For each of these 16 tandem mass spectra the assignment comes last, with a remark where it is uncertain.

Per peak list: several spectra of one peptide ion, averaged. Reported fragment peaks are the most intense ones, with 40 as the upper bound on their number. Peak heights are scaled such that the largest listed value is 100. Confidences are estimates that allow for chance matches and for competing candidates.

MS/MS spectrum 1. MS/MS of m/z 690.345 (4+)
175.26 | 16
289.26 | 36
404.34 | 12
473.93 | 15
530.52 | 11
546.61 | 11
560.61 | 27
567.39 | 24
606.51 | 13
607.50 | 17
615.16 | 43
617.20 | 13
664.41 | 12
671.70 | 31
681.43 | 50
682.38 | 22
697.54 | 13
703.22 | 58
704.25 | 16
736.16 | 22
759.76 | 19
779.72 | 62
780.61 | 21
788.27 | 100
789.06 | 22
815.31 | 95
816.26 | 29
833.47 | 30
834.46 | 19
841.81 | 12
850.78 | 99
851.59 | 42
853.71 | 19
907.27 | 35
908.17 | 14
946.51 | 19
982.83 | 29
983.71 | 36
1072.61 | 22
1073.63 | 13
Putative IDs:
1. RTNVLLLGDHIGDLGMSDGLNYDNR [high, 99%]
Calculated monoisotopic mass: 2757.3504 Da
Fragment ions:
175.26 | 16 y1
289.26 | 36 y2
404.34 | 12 y3
473.93 | 15 unassigned
530.52 | 11 unassigned
546.61 | 11 unassigned
560.61 | 27 b10^2
567.39 | 24 y4
606.51 | 13 unassigned
607.50 | 17 unassigned
615.16 | 43 unassigned
617.20 | 13 b11^2
664.41 | 12 y5-NH3
671.70 | 31 unassigned
681.43 | 50 y5
682.38 | 22 y5 M+1
697.54 | 13 b6
703.22 | 58 b13^2
704.25 | 16 unassigned
736.16 | 22 unassigned
759.76 | 19 b14^2
779.72 | 62 unassigned
780.61 | 21 unassigned
788.27 | 100 b15^2
789.06 | 22 unassigned
815.31 | 95 unassigned
816.26 | 29 unassigned
833.47 | 30 y7-H2O
834.46 | 19 unassigned
841.81 | 12 unassigned
850.78 | 99 unassigned
851.59 | 42 unassigned
853.71 | 19 b16^2
907.27 | 35 unassigned
908.17 | 14 unassigned
946.51 | 19 y17^2
982.83 | 29 b9 or b19^2
983.71 | 36 unassigned
1072.61 | 22 unassigned
1073.63 | 13 unassigned

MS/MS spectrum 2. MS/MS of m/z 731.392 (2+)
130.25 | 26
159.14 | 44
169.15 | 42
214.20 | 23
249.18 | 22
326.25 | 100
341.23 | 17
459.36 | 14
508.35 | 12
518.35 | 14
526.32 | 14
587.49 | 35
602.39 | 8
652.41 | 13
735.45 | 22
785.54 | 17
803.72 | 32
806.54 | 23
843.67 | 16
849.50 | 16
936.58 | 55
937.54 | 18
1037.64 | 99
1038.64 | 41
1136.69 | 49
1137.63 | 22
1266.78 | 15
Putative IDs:
1. VPEVTMAFAGGAALK [fairly high, 90%]
Calculated monoisotopic mass: 1460.7697 Da
Fragment ions:
130.25 | 26 y1-NH3
159.14 | 44 unassigned
169.15 | 42 a2
214.20 | 23 unassigned
249.18 | 22 unassigned
326.25 | 100 b3
341.23 | 17 unassigned
459.36 | 14 y5
508.35 | 12 b5-H2O
518.35 | 14 unassigned
526.32 | 14 b5
587.49 | 35 y7
602.39 | 8 unassigned
652.41 | 13 unassigned
735.45 | 22 unassigned
785.54 | 17 unassigned
803.72 | 32 unassigned
806.54 | 23 unassigned
843.67 | 16 unassigned
849.50 | 16 unassigned
936.58 | 55 y10
937.54 | 18 y10 M+1
1037.64 | 99 y11
1038.64 | 41 y11 M+1
1136.69 | 49 y12
1137.63 | 22 y12 M+1
1266.78 | 15 unassigned

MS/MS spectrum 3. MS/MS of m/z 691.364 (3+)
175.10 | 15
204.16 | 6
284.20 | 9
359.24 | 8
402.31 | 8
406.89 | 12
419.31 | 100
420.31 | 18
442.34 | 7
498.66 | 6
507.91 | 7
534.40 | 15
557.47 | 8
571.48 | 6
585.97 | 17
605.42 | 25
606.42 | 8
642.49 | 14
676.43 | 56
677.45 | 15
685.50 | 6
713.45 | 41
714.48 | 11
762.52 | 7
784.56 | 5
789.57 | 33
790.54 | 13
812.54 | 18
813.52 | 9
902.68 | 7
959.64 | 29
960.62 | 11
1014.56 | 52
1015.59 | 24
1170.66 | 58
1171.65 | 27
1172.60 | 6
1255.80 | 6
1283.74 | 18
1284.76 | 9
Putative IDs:
1. RGLDEAAVSDVGLLAADPFR [high, 99%]
Calculated monoisotopic mass: 2071.0698 Da
Fragment ions:
175.10 | 15 y1
204.16 | 6 unassigned
284.20 | 9 unassigned
359.24 | 8 unassigned
402.31 | 8 y3-NH3
406.89 | 12 b8^2
419.31 | 100 y3
420.31 | 18 y3 M+1
442.34 | 7 b4
498.66 | 6 unassigned
507.91 | 7 b10^2
534.40 | 15 y4
557.47 | 8 b11^2
571.48 | 6 b5
585.97 | 17 b12^2
605.42 | 25 y5
606.42 | 8 y5 M+1
642.49 | 14 b6 or b13^2
676.43 | 56 y6
677.45 | 15 y6 M+1
685.50 | 6 unassigned
713.45 | 41 b7
714.48 | 11 b7 M+1
762.52 | 7 unassigned
784.56 | 5 a8
789.57 | 33 y7
790.54 | 13 y7 M+1
812.54 | 18 b8
813.52 | 9 b8 M+1
902.68 | 7 y8
959.64 | 29 y9
960.62 | 11 y9 M+1
1014.56 | 52 b10
1015.59 | 24 b10 M+1
1170.66 | 58 b12
1171.65 | 27 b12 M+1
1172.60 | 6 unassigned
1255.80 | 6 a13
1283.74 | 18 b13
1284.76 | 9 b13 M+1

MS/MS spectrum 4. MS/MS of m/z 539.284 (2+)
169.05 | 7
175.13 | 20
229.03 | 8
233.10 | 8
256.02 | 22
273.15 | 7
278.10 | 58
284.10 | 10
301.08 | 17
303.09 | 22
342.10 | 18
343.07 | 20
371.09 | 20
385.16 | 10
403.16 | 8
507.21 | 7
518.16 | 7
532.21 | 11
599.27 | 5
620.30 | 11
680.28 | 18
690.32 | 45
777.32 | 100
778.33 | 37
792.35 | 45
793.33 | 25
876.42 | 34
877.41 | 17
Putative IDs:
1. SNVSALIDMK [fairly high, 90%]
Calculated monoisotopic mass: 1076.5536 Da
Fragment ions:
169.05 | 7 unassigned
175.13 | 20 unassigned
229.03 | 8 unassigned
233.10 | 8 unassigned
256.02 | 22 unassigned
273.15 | 7 a3
278.10 | 58 y2
284.10 | 10 b3-NH3
301.08 | 17 b3
303.09 | 22 unassigned
342.10 | 18 unassigned
343.07 | 20 unassigned
371.09 | 20 b4-NH3
385.16 | 10 unassigned
403.16 | 8 unassigned
507.21 | 7 unassigned
518.16 | 7 unassigned
532.21 | 11 unassigned
599.27 | 5 unassigned
620.30 | 11 unassigned
680.28 | 18 unassigned
690.32 | 45 y6
777.32 | 100 y7
778.33 | 37 y7 M+1
792.35 | 45 unassigned
793.33 | 25 unassigned
876.42 | 34 y8
877.41 | 17 y8 M+1

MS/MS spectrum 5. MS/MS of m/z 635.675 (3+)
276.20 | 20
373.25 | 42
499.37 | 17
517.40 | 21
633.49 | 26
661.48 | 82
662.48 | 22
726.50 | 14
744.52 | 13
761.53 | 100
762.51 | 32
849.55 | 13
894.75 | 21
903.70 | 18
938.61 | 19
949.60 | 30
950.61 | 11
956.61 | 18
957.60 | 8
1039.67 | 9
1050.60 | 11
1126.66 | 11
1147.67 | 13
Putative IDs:
1. VIERYPPTTSPFQIEK [high, 99%]
Calculated monoisotopic mass: 1904.0044 Da
Fragment ions:
276.20 | 20 y2
373.25 | 42 unassigned
499.37 | 17 y4-H2O
517.40 | 21 y4
633.49 | 26 a5
661.48 | 82 b5
662.48 | 22 b5 M+1
726.50 | 14 unassigned
744.52 | 13 y6-NH3
761.53 | 100 y6
762.51 | 32 y6 M+1
849.55 | 13 unassigned
894.75 | 21 y15-H2O^2
903.70 | 18 y15^2
938.61 | 19 b8-H2O
949.60 | 30 y8
950.61 | 11 y8 M+1
956.61 | 18 b8
957.60 | 8 b8 M+1
1039.67 | 9 b9-H2O
1050.60 | 11 y9
1126.66 | 11 b10-H2O
1147.67 | 13 y10

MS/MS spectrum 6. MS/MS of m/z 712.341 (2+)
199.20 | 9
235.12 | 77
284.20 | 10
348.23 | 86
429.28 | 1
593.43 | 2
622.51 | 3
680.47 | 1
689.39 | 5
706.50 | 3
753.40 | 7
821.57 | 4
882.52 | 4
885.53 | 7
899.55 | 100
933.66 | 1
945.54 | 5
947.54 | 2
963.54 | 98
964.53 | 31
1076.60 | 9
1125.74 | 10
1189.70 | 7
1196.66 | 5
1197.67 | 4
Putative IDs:
1. SM[Oxidation]LLPLMM[Oxidation]EGNR [medium, 70%]
2. SM[Oxidation]LLPLM[Oxidation]MEGNR [very low, 15%]
Fragment ions, assuming the first:
199.20 | 9 unassigned
235.12 | 77 b2
284.20 | 10 unassigned
348.23 | 86 b3
429.28 | 1 unassigned
593.43 | 2 unassigned
622.51 | 3 y5
680.47 | 1 unassigned
689.39 | 5 unassigned
706.50 | 3 unassigned
753.40 | 7 y6
821.57 | 4 unassigned
882.52 | 4 unassigned
885.53 | 7 unassigned
899.55 | 100 unassigned
933.66 | 1 unassigned
945.54 | 5 y8-H2O
947.54 | 2 unassigned
963.54 | 98 y8
964.53 | 31 y8 M+1
1076.60 | 9 y9
1125.74 | 10 unassigned
1189.70 | 7 y10
1196.66 | 5 unassigned
1197.67 | 4 unassigned

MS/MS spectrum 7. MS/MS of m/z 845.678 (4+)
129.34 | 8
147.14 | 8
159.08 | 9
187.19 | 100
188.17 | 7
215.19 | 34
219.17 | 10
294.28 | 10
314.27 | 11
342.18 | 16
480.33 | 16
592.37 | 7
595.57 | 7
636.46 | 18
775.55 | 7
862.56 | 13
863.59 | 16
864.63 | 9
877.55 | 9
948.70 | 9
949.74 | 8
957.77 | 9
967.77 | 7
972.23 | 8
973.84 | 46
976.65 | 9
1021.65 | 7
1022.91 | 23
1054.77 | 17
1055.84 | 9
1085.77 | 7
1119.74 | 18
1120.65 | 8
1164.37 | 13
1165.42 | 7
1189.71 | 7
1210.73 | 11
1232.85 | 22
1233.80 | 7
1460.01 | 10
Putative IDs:
1. TIVFPEDIHGIDKPQ[Deamidated]SDFESFLNIGVWFK [high, 98%]
Calculated monoisotopic mass: 3378.6812 Da
Fragment ions:
129.34 | 8 unassigned
147.14 | 8 y1
159.08 | 9 W immonium
187.19 | 100 a2
188.17 | 7 unassigned
215.19 | 34 b2
219.17 | 10 unassigned
294.28 | 10 y2
314.27 | 11 b3
342.18 | 16 unassigned
480.33 | 16 y3
592.37 | 7 unassigned
595.57 | 7 unassigned
636.46 | 18 y5
775.55 | 7 unassigned
862.56 | 13 unassigned
863.59 | 16 y7
864.63 | 9 y7 M+1
877.55 | 9 unassigned
948.70 | 9 unassigned
949.74 | 8 unassigned
957.77 | 9 unassigned
967.77 | 7 unassigned
972.23 | 8 unassigned
973.84 | 46 y25^3
976.65 | 9 y8
1021.65 | 7 unassigned
1022.91 | 23 y26^3
1054.77 | 17 unassigned
1055.84 | 9 unassigned
1085.77 | 7 b19^2
1119.74 | 18 unassigned
1120.65 | 8 unassigned
1164.37 | 13 unassigned
1165.42 | 7 unassigned
1189.71 | 7 unassigned
1210.73 | 11 y10
1232.85 | 22 unassigned
1233.80 | 7 unassigned
1460.01 | 10 unassigned

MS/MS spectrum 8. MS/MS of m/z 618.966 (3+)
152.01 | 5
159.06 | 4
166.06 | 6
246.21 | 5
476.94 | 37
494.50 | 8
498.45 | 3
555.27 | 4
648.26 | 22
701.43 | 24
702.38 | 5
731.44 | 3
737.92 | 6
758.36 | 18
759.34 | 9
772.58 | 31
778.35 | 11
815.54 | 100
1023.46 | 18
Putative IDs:
1. SHSAAGGYTAHGGAGEVVAR [fairly high, 90%]
Calculated monoisotopic mass: 1853.8769 Da
Fragment ions:
152.01 | 5 unassigned
159.06 | 4 unassigned
166.06 | 6 unassigned
246.21 | 5 y2
476.94 | 37 y10^2
494.50 | 8 unassigned
498.45 | 3 unassigned
555.27 | 4 y5-H2O
648.26 | 22 unassigned
701.43 | 24 y7 or y15^2
702.38 | 5 unassigned
731.44 | 3 b8
737.92 | 6 unassigned
758.36 | 18 y8
759.34 | 9 y8 M+1
772.58 | 31 y17^2
778.35 | 11 unassigned
815.54 | 100 y9
1023.46 | 18 y11

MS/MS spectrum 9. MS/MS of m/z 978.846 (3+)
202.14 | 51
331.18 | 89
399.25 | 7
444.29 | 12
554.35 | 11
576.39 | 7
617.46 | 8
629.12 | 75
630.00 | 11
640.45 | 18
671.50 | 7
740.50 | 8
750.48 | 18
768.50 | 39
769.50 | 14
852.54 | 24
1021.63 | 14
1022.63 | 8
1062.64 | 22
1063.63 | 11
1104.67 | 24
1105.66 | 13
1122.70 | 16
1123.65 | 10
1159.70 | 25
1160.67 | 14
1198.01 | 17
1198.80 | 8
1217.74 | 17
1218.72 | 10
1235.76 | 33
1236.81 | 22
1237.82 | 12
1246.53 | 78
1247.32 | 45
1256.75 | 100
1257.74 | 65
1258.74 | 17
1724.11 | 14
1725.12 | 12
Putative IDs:
1. SNEIPPPDFTLPGVTIPPPLPDHVEAGK [fairly high, 90%]
Calculated monoisotopic mass: 2933.5175 Da
Fragment ions:
202.14 | 51 b2
331.18 | 89 b3
399.25 | 7 unassigned
444.29 | 12 b4
554.35 | 11 unassigned
576.39 | 7 unassigned
617.46 | 8 unassigned
629.12 | 75 y12^2
630.00 | 11 unassigned
640.45 | 18 y6
671.50 | 7 unassigned
740.50 | 8 unassigned
750.48 | 18 unassigned
768.50 | 39 unassigned
769.50 | 14 unassigned
852.54 | 24 y8
1021.63 | 14 unassigned
1022.63 | 8 unassigned
1062.64 | 22 y10
1063.63 | 11 y10 M+1
1104.67 | 24 unassigned
1105.66 | 13 unassigned
1122.70 | 16 unassigned
1123.65 | 10 unassigned
1159.70 | 25 y11
1160.67 | 14 y11 M+1
1198.01 | 17 y23^2
1198.80 | 8 unassigned
1217.74 | 17 unassigned
1218.72 | 10 unassigned
1235.76 | 33 unassigned
1236.81 | 22 unassigned
1237.82 | 12 unassigned
1246.53 | 78 y24^2
1247.32 | 45 unassigned
1256.75 | 100 y12
1257.74 | 65 y12 M+1
1258.74 | 17 unassigned
1724.11 | 14 y17
1725.12 | 12 y17 M+1

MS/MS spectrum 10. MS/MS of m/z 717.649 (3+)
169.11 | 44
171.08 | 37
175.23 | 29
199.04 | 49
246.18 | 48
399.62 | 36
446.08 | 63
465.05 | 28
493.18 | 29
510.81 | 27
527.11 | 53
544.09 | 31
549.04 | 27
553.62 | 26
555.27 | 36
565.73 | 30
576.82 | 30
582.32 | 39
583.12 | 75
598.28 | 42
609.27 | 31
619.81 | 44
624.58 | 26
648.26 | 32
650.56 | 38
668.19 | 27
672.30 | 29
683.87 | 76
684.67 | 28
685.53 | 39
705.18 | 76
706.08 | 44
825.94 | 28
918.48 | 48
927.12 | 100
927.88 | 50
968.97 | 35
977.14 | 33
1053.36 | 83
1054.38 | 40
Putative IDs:
1. TPVGGAQEN[Deamidated]DQPNHGSDAEAR [very low, 35%]
2. TPVGGAQENDQ[Deamidated]PNHGSDAEAR [very low, 30%]
3. TPVGGAQ[Deamidated]ENDQPNHGSDAEAR [very low, 20%]
4. none of these [very low, 15%]
Fragment ions, assuming the first:
169.11 | 44 unassigned
171.08 | 37 a2
175.23 | 29 y1
199.04 | 49 b2
246.18 | 48 y2
399.62 | 36 unassigned
446.08 | 63 y4
465.05 | 28 b6-H2O
493.18 | 29 unassigned
510.81 | 27 unassigned
527.11 | 53 y10^2
544.09 | 31 unassigned
549.04 | 27 unassigned
553.62 | 26 unassigned
555.27 | 36 unassigned
565.73 | 30 unassigned
576.82 | 30 unassigned
582.32 | 39 unassigned
583.12 | 75 unassigned
598.28 | 42 b12^2
609.27 | 31 unassigned
619.81 | 44 unassigned
624.58 | 26 unassigned
648.26 | 32 y6
650.56 | 38 unassigned
668.19 | 27 unassigned
672.30 | 29 unassigned
683.87 | 76 unassigned
684.67 | 28 unassigned
685.53 | 39 unassigned
705.18 | 76 y7
706.08 | 44 y7 M+1
825.94 | 28 y15-H2O^2
918.48 | 48 unassigned
927.12 | 100 y18^2
927.88 | 50 unassigned
968.97 | 35 unassigned
977.14 | 33 y19^2
1053.36 | 83 y10
1054.38 | 40 y10 M+1

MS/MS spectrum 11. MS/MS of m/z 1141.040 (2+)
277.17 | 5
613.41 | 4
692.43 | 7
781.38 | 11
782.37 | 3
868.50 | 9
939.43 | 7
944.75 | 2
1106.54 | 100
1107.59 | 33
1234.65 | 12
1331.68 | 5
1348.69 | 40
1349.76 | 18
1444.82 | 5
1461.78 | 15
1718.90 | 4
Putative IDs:
1. SAYLQEQINQPAASPEEYSR [fairly high, 90%]
Calculated monoisotopic mass: 2280.0659 Da
Fragment ions:
277.17 | 5 unassigned
613.41 | 4 unassigned
692.43 | 7 b6
781.38 | 11 unassigned
782.37 | 3 unassigned
868.50 | 9 unassigned
939.43 | 7 unassigned
944.75 | 2 unassigned
1106.54 | 100 y10
1107.59 | 33 y10 M+1
1234.65 | 12 y11
1331.68 | 5 y12-NH3
1348.69 | 40 y12
1349.76 | 18 y12 M+1
1444.82 | 5 y13-NH3
1461.78 | 15 y13
1718.90 | 4 y15

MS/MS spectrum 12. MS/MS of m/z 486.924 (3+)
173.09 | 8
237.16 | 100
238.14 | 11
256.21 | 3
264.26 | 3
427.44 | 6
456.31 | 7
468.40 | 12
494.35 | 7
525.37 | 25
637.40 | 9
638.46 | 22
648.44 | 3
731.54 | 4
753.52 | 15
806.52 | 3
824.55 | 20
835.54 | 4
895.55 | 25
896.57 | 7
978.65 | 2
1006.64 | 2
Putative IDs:
1. TYTPTAADIGHALK [fairly high, 90%]
Calculated monoisotopic mass: 1457.7514 Da
Fragment ions:
173.09 | 8 unassigned
237.16 | 100 a2
238.14 | 11 unassigned
256.21 | 3 unassigned
264.26 | 3 unassigned
427.44 | 6 unassigned
456.31 | 7 unassigned
468.40 | 12 y4
494.35 | 7 unassigned
525.37 | 25 y5
637.40 | 9 unassigned
638.46 | 22 y6
648.44 | 3 unassigned
731.54 | 4 unassigned
753.52 | 15 y7
806.52 | 3 y8-H2O
824.55 | 20 y8
835.54 | 4 unassigned
895.55 | 25 y9
896.57 | 7 y9 M+1
978.65 | 2 y10-H2O
1006.64 | 2 unassigned

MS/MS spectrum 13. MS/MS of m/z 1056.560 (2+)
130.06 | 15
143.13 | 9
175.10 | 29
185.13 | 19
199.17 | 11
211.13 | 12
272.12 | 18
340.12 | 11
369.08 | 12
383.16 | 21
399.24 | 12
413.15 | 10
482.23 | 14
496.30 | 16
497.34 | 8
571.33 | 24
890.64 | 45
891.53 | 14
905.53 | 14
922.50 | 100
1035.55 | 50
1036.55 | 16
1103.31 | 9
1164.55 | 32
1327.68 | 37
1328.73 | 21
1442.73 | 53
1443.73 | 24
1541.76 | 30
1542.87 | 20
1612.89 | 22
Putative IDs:
1. SILWAVDYELPETVIAHR [high, 99%]
Calculated monoisotopic mass: 2111.1051 Da
Fragment ions:
130.06 | 15 unassigned
143.13 | 9 unassigned
175.10 | 29 y1
185.13 | 19 unassigned
199.17 | 11 unassigned
211.13 | 12 unassigned
272.12 | 18 unassigned
340.12 | 11 unassigned
369.08 | 12 unassigned
383.16 | 21 y3
399.24 | 12 unassigned
413.15 | 10 unassigned
482.23 | 14 b4-H2O
496.30 | 16 y4
497.34 | 8 unassigned
571.33 | 24 b5
890.64 | 45 unassigned
891.53 | 14 unassigned
905.53 | 14 y8-NH3
922.50 | 100 y8
1035.55 | 50 y9
1036.55 | 16 y9 M+1
1103.31 | 9 unassigned
1164.55 | 32 y10
1327.68 | 37 y11
1328.73 | 21 y11 M+1
1442.73 | 53 y12
1443.73 | 24 y12 M+1
1541.76 | 30 y13
1542.87 | 20 y13 M+1
1612.89 | 22 y14

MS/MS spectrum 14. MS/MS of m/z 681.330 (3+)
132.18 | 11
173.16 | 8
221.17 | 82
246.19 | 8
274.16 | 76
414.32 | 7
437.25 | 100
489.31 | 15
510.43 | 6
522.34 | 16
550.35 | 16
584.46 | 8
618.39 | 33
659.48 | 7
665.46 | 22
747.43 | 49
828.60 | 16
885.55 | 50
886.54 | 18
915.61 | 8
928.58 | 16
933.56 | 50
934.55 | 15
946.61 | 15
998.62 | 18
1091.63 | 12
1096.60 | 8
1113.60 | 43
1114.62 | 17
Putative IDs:
1. TPLHPLAESYWEEQWR [fairly high, 90%]
Calculated monoisotopic mass: 2040.9694 Da
Fragment ions:
132.18 | 11 unassigned
173.16 | 8 unassigned
221.17 | 82 unassigned
246.19 | 8 unassigned
274.16 | 76 unassigned
414.32 | 7 unassigned
437.25 | 100 unassigned
489.31 | 15 y3
510.43 | 6 unassigned
522.34 | 16 unassigned
550.35 | 16 unassigned
584.46 | 8 unassigned
618.39 | 33 y4
659.48 | 7 b6
665.46 | 22 unassigned
747.43 | 49 y5
828.60 | 16 unassigned
885.55 | 50 unassigned
886.54 | 18 unassigned
915.61 | 8 unassigned
928.58 | 16 b9-H2O
933.56 | 50 y6
934.55 | 15 unassigned
946.61 | 15 b9
998.62 | 18 unassigned
1091.63 | 12 b10-H2O
1096.60 | 8 y7
1113.60 | 43 unassigned
1114.62 | 17 unassigned

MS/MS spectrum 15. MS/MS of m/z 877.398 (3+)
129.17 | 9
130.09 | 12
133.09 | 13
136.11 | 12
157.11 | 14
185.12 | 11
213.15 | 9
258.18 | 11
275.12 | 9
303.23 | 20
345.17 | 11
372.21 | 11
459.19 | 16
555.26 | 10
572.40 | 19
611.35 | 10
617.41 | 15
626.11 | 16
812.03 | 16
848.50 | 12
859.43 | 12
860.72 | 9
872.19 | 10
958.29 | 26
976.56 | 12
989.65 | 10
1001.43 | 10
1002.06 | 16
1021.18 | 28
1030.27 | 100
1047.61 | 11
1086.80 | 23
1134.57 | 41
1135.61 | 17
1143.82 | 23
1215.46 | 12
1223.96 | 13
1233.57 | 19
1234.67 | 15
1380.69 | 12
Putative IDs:
1. SPC[Carbamidomethyl]NLGSYEGNAFVSATGERDDGVK [high, 99%]
Calculated monoisotopic mass: 2629.1715 Da
Fragment ions:
129.17 | 9 y1-H2O
130.09 | 12 y1-NH3
133.09 | 13 unassigned
136.11 | 12 Y immonium
157.11 | 14 a2
185.12 | 11 b2
213.15 | 9 unassigned
258.18 | 11 unassigned
275.12 | 9 unassigned
303.23 | 20 y3
345.17 | 11 b3
372.21 | 11 unassigned
459.19 | 16 b4
555.26 | 10 b5-NH3
572.40 | 19 b5
611.35 | 10 b6-H2O
617.41 | 15 y12^2
626.11 | 16 b12^2
812.03 | 16 y16^2
848.50 | 12 y24^3
859.43 | 12 unassigned
860.72 | 9 unassigned
872.19 | 10 unassigned
958.29 | 26 y18^2
976.56 | 12 y9
989.65 | 10 unassigned
1001.43 | 10 y19^2
1002.06 | 16 unassigned
1021.18 | 28 y20-H2O^2
1030.27 | 100 y20^2
1047.61 | 11 y10
1086.80 | 23 y21^2
1134.57 | 41 y11
1135.61 | 17 y11 M+1
1143.82 | 23 y22^2
1215.46 | 12 unassigned
1223.96 | 13 y23^2
1233.57 | 19 y12 or b24-H2O^2
1234.67 | 15 unassigned
1380.69 | 12 y13

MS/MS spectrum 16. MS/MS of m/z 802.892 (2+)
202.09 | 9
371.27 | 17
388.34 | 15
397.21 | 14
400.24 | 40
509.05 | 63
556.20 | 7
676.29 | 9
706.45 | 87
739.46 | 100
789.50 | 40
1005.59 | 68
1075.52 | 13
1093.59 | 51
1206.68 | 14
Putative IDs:
1. VANDLSSENASEQLK [fairly high, 90%]
Calculated monoisotopic mass: 1603.7689 Da
Fragment ions:
202.09 | 9 unassigned
371.27 | 17 y3-NH3
388.34 | 15 y3
397.21 | 14 unassigned
400.24 | 40 b4
509.05 | 63 unassigned
556.20 | 7 unassigned
676.29 | 9 unassigned
706.45 | 87 unassigned
739.46 | 100 unassigned
789.50 | 40 y7
1005.59 | 68 y9
1075.52 | 13 y10-NH3
1093.59 | 51 unassigned
1206.68 | 14 unassigned

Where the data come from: The sample was prepared from Zea mays. The peptide ions were fragmented by HCD. Fragment masses are of low resolution, good to about 0.5 m/z.